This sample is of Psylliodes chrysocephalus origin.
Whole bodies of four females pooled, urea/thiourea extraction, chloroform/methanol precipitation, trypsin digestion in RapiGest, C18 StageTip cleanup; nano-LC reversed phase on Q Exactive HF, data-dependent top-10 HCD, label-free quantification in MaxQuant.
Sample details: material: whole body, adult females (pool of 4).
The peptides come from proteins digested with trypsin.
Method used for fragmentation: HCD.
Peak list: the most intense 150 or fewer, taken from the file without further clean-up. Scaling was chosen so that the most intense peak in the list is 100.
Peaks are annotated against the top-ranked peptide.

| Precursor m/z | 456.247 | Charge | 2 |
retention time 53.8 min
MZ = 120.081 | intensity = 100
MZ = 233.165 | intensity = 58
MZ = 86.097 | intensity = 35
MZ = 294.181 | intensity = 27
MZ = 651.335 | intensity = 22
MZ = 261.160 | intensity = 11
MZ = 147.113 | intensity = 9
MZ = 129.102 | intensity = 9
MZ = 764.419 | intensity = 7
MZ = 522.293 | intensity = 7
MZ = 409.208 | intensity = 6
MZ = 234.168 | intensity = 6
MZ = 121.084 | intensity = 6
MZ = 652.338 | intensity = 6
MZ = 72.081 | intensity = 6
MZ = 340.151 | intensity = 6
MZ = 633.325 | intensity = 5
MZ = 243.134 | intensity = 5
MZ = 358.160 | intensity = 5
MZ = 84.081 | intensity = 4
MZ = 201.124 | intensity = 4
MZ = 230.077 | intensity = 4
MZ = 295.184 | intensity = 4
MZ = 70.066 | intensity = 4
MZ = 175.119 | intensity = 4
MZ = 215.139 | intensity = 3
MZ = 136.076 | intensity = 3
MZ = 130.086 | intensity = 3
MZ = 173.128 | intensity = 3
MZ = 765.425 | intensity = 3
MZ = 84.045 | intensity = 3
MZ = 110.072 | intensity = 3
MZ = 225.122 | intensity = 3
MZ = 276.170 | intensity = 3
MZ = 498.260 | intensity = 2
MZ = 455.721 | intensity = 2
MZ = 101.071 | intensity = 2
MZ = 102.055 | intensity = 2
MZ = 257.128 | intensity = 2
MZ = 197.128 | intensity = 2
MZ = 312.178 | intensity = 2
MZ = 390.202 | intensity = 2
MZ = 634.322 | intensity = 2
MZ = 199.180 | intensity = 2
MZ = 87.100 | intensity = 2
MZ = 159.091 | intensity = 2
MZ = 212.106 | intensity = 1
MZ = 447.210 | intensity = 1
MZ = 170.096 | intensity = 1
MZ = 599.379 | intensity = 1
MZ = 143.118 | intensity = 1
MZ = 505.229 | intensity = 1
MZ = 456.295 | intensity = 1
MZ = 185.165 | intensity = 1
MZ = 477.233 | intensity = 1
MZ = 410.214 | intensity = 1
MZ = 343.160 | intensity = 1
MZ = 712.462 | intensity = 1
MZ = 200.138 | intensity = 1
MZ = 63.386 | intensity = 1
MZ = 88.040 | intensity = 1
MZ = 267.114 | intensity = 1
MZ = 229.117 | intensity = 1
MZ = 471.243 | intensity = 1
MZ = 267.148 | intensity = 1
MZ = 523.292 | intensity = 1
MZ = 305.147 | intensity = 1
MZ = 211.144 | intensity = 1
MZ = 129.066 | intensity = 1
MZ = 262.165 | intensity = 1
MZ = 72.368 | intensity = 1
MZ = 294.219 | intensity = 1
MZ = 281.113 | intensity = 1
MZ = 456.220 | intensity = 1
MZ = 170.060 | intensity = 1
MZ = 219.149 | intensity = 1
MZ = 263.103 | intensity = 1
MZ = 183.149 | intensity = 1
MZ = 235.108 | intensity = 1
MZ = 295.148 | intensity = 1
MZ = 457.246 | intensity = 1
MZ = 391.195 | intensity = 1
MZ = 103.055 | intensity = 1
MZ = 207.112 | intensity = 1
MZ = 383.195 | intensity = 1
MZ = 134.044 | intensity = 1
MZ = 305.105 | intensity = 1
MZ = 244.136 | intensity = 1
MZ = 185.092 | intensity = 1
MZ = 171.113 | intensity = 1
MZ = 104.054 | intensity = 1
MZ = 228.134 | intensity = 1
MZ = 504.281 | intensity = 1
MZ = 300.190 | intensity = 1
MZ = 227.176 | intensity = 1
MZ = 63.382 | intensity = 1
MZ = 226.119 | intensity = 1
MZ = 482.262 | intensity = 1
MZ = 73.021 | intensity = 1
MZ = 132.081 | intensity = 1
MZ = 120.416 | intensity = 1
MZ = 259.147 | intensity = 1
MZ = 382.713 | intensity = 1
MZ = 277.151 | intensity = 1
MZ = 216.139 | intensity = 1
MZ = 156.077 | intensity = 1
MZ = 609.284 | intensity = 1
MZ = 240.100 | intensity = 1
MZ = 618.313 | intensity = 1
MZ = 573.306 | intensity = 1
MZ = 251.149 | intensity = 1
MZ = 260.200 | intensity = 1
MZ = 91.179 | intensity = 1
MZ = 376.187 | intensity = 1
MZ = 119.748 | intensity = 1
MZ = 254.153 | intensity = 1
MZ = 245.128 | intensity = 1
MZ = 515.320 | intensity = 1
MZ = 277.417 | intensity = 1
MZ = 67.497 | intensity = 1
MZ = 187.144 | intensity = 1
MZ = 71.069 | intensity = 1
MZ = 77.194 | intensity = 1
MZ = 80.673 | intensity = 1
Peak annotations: 147.113 = y1 +K; 294.181 = y2 +F; 409.208 = y3 +D; 522.293 = y4 +L; 651.335 = y5 +E; 764.419 = y6 +L; 382.713 = y6(2+); 261.160 = b2 +FL; 390.202 = b3 +E; 618.313 = b5 +LD; 129.102 = y1-H2O; 130.086 = y1-NH3; 276.170 = y2-H2O; 277.151 = y2-NH3; 391.195 = y3-H2O; 504.281 = y4-H2O; 633.325 = y5-H2O; 233.165 = a2; 201.124 = int(LD-CO); 215.139 = int(LE-CO); 225.122 = int(LE-H2O); 229.117 = int(LD); 235.108 = int(DF-CO); 243.134 = int(LE); 263.103 = int(DF); 340.151 = int(ELD-H2O); 358.160 = int(ELD); 376.187 = int(LDF); 471.243 = int(LELD); 505.229 = int(ELDF); 84.045 = E-H2O immonium; 84.081 = K-NH3 immonium; 86.097 = L/I immonium; 88.040 = D immonium; 102.055 = E immonium; 120.081 = F immonium; 87.100 = L/I immonium M+1; 121.084 = F immonium M+1; 234.168 = a2 M+1; 244.136 = int(LE) M+1; 262.165 = b2 M+1; 295.184 = y2 M+1; 410.214 = y3 M+1; 523.292 = y4 M+1; 652.338 = y5 M+1; 765.425 = y6 M+1
Candidate sequences:
1) FLELDFK 0.99
Modifications: none
Molecular formula: C45H66N8O12
Intensity explained: 82%
Backbone bonds with an ion: 6 of 6
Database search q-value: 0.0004